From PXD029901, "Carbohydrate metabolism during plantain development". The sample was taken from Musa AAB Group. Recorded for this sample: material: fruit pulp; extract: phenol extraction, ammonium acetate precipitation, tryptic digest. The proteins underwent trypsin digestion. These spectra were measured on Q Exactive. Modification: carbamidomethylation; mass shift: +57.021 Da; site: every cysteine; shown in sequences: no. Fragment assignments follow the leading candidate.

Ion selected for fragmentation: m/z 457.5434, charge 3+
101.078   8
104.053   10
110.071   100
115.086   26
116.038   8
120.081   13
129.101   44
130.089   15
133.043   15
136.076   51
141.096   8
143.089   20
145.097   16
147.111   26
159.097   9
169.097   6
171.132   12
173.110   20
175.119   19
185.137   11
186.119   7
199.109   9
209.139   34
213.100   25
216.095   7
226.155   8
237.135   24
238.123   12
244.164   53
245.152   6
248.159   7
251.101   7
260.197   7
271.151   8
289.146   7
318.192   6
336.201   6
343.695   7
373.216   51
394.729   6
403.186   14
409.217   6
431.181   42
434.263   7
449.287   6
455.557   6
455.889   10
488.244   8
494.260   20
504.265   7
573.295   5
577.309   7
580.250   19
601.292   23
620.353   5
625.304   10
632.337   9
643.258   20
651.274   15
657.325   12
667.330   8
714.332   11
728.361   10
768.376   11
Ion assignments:
y1-H2O	129.101
C(cam) immonium	133.043
Y immonium	136.076
y1	147.111
b3^2	216.095
y2-H2O	226.155
y2	244.164
b2	271.151
a3	403.186
b3	431.181
y4	494.260
b5	643.258
y5	657.325
y6	728.361
First choice: RNCPDAYSYPK, probability 0.99
Mods: only the fixed ones; Elemental formula: C59H87N17O19S; Calculated monoisotopic mass: 1369.6085 Da; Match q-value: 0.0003; Neutral mass: 1369.608 Da